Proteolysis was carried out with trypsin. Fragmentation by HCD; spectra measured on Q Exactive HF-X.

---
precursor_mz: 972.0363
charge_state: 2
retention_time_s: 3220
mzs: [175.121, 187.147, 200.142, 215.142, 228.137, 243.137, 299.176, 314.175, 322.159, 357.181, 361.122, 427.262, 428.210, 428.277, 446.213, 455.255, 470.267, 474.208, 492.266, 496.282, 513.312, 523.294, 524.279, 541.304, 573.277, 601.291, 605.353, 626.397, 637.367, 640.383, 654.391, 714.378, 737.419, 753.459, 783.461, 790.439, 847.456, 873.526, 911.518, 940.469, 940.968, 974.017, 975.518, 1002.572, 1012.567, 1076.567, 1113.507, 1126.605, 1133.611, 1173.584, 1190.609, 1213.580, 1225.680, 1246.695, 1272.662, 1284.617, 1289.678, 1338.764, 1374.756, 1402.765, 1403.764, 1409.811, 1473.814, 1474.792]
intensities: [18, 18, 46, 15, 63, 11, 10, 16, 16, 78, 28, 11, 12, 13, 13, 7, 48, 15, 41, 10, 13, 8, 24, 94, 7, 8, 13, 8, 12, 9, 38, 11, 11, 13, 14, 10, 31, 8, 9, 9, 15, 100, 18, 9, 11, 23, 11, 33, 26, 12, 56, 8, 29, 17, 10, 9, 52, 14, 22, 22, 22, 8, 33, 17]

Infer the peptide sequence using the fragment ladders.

The precursor has m/z 972.0363 and charge 2+, which gives a neutral mass of 1942.058 Da.

Series: y; read from: C-terminus; start: water plus a proton (19.018):
y1 175.121: +156.103 = R
y2 322.159: +147.038 = M(+15.99)
y4 492.266: +170.107 = a gap consistent with A + V, or G + L/I
y5 605.353: +113.087 = L/I
y7 790.439: +185.086 = a gap consistent with A + N, or G + Q
y8 847.456: +57.017 = G
y9 975.518: +128.062 = Q
y10 1076.567: +101.049 = T
y11 1190.609: +114.042 = N
y12 1289.678: +99.069 = V
y13 1402.765: +113.087 = L/I
y14 1473.814: +71.049 = A
Subtract the last y ion from the whole peptide (MH+): 469.25 = an unassigned stretch

With a proton (1.007) as the starting point, the b ladder from the N-terminus reads:
b2 228.137: +227.130 = a gap consistent with A + R, or L/I + N, or Q + V
b3 357.181: +129.044 = E
b4 470.267: +113.086 = L/I
b5 541.304: +71.037 = A
b6 654.391: +113.087 = L/I
b7 753.459: +99.068 = V

From these steps alone: {227.130}ELALVNTQG{185.086}L{170.107}M(ox)R. I and L are not distinguished.

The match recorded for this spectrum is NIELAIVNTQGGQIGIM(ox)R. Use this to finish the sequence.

- NI: calculated 227.127, observed 227.130
- GQ: calculated 185.080, observed 185.086
- GI: calculated 170.106, observed 170.107
Total: 1942.031 Da calculated, 1942.058 Da from the precursor.

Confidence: very high, 99%
Peak annotations: 175.121 (y_1) | 200.142 (a_2) | 215.142 (internal IE-CO) | 228.137 (b_2) | 243.137 (internal IE) | 299.176 (internal GQI) | 314.175 (internal ELA) | 322.159 (y_2) | 357.181 (b_3) | 427.262 (internal IELA) | 470.267 (b_4) | 492.266 (y_4) | 513.312 (a_5) | 523.294 (b_5-H2O) | 524.279 (b_5-NH3) | 541.304 (b_5) | 605.353 (y_5) | 626.397 (a_6) | 637.367 (b_6-NH3) | 654.391 (b_6) | 753.459 (b_7) | 783.461 (y_8-CH4SO) | 790.439 (y_7) | 847.456 (y_8) | 911.518 (y_9-CH4SO) | 975.518 (y_9) | 1012.567 (y_10-CH4SO) | 1076.567 (y_10) | 1126.605 (y_11-CH4SO) | 1173.584 (y_11-NH3) | 1190.609 (y_11) | 1225.680 (y_12-CH4SO) | 1272.662 (y_12-NH3) | 1289.678 (y_12) | 1338.764 (y_13-CH4SO) | 1402.765 (y_13) | 1403.764 (y_13 isotope) | 1409.811 (y_14-CH4SO) | 1473.814 (y_14)